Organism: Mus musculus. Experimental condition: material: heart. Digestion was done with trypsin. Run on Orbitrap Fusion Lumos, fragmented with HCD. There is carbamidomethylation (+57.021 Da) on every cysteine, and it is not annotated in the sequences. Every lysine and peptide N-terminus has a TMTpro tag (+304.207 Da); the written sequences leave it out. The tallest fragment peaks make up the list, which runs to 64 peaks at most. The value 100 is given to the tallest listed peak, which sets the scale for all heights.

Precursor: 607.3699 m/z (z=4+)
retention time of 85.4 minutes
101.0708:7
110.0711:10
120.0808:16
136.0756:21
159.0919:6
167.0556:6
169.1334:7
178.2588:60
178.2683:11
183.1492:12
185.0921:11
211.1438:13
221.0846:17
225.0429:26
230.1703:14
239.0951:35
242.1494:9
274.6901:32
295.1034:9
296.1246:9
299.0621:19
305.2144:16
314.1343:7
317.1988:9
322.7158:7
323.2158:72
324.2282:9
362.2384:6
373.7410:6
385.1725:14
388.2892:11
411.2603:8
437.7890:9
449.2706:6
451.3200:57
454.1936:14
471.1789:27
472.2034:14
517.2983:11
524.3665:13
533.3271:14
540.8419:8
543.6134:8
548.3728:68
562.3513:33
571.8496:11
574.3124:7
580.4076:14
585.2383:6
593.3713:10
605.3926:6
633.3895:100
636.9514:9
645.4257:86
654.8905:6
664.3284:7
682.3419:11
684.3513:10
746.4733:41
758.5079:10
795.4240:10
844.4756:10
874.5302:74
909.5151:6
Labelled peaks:
- y_1 +K, 451.3200
- y_2 +P, 548.3728
- y_2++, 274.6901
- y_3 +P, 645.4257
- y_3++, 323.2158
- y_4 +L, 758.5079
- b_1 +G, 362.2384
- b_2 +S, 449.2706
- b_3 +L, 562.3513
- b_4 +A, 633.3895
- b_5 +L, 746.4733
- b_6 +Q, 874.5302
- a_4, 605.3926
- internal PL-CO, 183.1492
- internal PS, 185.0921
- internal PL, 211.1438
- internal LQ, 242.1494
- internal PSE-H2O, 296.1246
- internal PSE, 314.1343
- internal PLL, 324.2282
- internal PSEA, 385.1725
- internal SPLL, 411.2603
- internal PSEAS, 472.2034
- Q immonium, 101.0708
- cleaved tag, 305.2144
Rank 1: GSLALQPSEASPLLLPPK [99%]
Modified residues: only the fixed ones | Elemental formula: C99[13C]14H190N22[15N]4O31 | Precursor mass error: +2.6 ppm | Bond coverage: 10 of 17 | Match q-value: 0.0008 | Source protein: NAD(P)H pyrophosphatase NUDT13, mitochondrial (Nudt13, Q8JZU0) | Location: 313-330 | Precursor neutral mass: 2425.450 Da | Order taken from the database: P7-L14